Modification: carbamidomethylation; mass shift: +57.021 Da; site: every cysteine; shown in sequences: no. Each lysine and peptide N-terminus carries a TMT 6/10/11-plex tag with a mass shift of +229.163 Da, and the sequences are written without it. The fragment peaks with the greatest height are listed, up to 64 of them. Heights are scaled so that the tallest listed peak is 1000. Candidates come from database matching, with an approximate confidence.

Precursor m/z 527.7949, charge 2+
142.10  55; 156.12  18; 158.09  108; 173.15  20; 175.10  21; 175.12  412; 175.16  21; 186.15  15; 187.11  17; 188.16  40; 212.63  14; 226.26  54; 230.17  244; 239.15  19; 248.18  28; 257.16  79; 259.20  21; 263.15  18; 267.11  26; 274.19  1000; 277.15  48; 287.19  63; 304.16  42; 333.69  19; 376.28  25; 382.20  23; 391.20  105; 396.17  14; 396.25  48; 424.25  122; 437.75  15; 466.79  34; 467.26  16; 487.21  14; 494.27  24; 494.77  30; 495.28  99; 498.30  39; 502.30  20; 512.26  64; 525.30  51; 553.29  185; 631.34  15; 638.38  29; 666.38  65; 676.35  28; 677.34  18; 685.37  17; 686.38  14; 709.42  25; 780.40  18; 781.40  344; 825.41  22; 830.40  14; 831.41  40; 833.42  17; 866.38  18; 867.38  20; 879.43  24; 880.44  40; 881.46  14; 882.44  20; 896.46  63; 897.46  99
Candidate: GHELDVR (confidence 99%)
Modified residues: only the fixed ones; Share of listed intensity explained: 69%; Protein: Phospholipase A-2-activating protein (PLAA, Q9Y263); Residues: 16-22; Precursor neutral mass: 1053.575 Da; Order taken from the database: none
Identified fragments: 274.19 = y2+, 175.12 = y1+, 781.40 = b5+, 230.17 = intact tag, 553.29 = b3+, 424.25 = b2+, 158.09 = y1-NH3+, 391.20 = b5++, 257.16 = y2-NH3+, 666.38 = b4+, 287.19 = b1+, 525.30 = a3+, 396.25 = a2+, 638.38 = a4+, 267.11 = internal HE, 382.20 = b5-H2O++, 259.20 = a1+, 502.30 = y4+, 333.69 = b4++, 631.34 = y5+

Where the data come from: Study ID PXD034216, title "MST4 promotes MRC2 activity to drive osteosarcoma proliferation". The sample material stems from Homo sapiens. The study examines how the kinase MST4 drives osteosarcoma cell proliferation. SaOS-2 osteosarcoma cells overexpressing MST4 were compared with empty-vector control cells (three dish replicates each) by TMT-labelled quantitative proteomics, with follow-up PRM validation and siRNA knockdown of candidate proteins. Sample conditions: strain: SaOS-2; material: osteosarcoma cells; tmt mix: MST4 overexpression and empty vector control, three replicates each. Proteolytic enzyme: trypsin. Instrument: Orbitrap Fusion (fragmentation by HCD).